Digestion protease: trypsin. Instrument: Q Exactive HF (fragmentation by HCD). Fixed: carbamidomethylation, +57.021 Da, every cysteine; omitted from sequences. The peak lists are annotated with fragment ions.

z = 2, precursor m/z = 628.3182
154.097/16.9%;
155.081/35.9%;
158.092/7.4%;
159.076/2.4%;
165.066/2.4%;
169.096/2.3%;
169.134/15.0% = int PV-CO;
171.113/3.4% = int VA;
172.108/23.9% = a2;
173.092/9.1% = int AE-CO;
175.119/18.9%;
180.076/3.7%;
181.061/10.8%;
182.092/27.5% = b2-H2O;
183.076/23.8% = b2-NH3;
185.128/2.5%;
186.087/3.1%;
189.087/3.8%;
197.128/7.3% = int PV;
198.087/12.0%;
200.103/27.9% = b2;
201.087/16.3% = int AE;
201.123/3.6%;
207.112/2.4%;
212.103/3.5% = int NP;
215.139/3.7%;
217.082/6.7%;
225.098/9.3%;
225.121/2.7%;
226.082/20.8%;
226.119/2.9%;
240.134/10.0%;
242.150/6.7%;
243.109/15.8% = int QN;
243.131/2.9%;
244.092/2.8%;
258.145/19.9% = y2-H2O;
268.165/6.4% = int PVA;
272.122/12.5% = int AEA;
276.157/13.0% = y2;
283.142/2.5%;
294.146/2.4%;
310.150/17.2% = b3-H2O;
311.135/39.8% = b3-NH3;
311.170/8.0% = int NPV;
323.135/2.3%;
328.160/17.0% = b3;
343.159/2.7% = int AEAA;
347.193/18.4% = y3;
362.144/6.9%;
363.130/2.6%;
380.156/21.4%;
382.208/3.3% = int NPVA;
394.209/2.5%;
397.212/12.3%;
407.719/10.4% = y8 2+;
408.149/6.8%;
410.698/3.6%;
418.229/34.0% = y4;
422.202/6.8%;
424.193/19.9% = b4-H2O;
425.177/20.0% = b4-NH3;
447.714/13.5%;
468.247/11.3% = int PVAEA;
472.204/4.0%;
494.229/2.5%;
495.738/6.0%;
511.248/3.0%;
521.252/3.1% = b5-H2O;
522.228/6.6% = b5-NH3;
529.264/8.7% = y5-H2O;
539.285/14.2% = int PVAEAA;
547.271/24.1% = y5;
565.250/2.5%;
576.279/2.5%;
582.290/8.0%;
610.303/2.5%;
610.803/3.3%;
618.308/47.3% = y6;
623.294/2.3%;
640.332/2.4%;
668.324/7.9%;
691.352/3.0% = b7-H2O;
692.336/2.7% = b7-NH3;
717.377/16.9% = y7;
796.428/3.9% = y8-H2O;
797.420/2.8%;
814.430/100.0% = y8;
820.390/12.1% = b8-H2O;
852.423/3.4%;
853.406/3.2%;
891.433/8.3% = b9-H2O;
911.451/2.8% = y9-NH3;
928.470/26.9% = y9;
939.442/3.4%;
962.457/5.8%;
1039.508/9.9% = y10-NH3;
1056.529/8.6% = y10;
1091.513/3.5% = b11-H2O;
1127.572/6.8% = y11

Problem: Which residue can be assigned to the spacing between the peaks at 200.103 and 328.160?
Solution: Here the gap is 128.057, a match for glutamine (Q) with its residue mass of 128.059.

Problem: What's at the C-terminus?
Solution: It is lysine (K).

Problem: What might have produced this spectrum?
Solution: QAQNPVAEAAEK, probability 99%

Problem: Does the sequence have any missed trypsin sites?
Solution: No missed cleavages.

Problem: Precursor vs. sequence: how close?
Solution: m/z (calc) = 628.3175; error = +1.1 ppm.

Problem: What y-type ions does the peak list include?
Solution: y2, y3, y4, y5, y6, y7, y8, y9, y10 and y11.